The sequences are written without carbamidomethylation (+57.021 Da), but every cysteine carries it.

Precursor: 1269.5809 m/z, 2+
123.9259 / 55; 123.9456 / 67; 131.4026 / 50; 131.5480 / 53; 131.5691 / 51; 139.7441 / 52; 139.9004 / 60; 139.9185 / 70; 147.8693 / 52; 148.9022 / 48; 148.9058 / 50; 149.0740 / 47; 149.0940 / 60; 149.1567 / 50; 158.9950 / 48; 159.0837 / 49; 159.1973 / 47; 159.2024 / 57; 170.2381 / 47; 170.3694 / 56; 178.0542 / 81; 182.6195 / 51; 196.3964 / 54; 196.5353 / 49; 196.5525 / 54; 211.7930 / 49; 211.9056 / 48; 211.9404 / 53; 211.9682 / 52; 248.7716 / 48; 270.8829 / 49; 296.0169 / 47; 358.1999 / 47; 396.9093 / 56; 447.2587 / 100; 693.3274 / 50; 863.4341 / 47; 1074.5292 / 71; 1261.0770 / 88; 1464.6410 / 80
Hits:
- VRVPTACGGCEYNPNGIMDTQAK (0.60)
Neutral mass: 2537.147 Da
Fragment ions:
123.9259 / 55 unassigned; 123.9456 / 67 unassigned; 131.4026 / 50 unassigned; 131.5480 / 53 unassigned; 131.5691 / 51 unassigned; 139.7441 / 52 unassigned; 139.9004 / 60 unassigned; 139.9185 / 70 unassigned; 147.8693 / 52 unassigned; 148.9022 / 48 unassigned; 148.9058 / 50 unassigned; 149.0740 / 47 unassigned; 149.0940 / 60 unassigned; 149.1567 / 50 unassigned; 158.9950 / 48 unassigned; 159.0837 / 49 unassigned; 159.1973 / 47 unassigned; 159.2024 / 57 unassigned; 170.2381 / 47 unassigned; 170.3694 / 56 unassigned; 178.0542 / 81 unassigned; 182.6195 / 51 unassigned; 196.3964 / 54 unassigned; 196.5353 / 49 unassigned; 196.5525 / 54 unassigned; 211.7930 / 49 unassigned; 211.9056 / 48 unassigned; 211.9404 / 53 unassigned; 211.9682 / 52 unassigned; 248.7716 / 48 unassigned; 270.8829 / 49 unassigned; 296.0169 / 47 unassigned; 358.1999 / 47 unassigned; 396.9093 / 56 unassigned; 447.2587 / 100 y4; 693.3274 / 50 y6; 863.4341 / 47 y8; 1074.5292 / 71 y10; 1261.0770 / 88 precursor-NH3^2; 1464.6410 / 80 b13

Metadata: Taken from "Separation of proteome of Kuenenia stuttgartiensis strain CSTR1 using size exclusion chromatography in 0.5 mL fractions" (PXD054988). The origin of the sample is Candidatus Kuenenia stuttgartensis. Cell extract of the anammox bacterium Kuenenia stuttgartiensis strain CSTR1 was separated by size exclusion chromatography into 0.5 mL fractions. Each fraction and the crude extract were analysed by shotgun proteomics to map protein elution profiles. Sample details: run type: fraction series; strain: CSTR1; material: cell extract; extract: size exclusion fraction F17 (0.5 mL); fraction: F17. Peptides were produced with trypsin as the protease. Fragmentation by HCD; spectra measured on Orbitrap Fusion.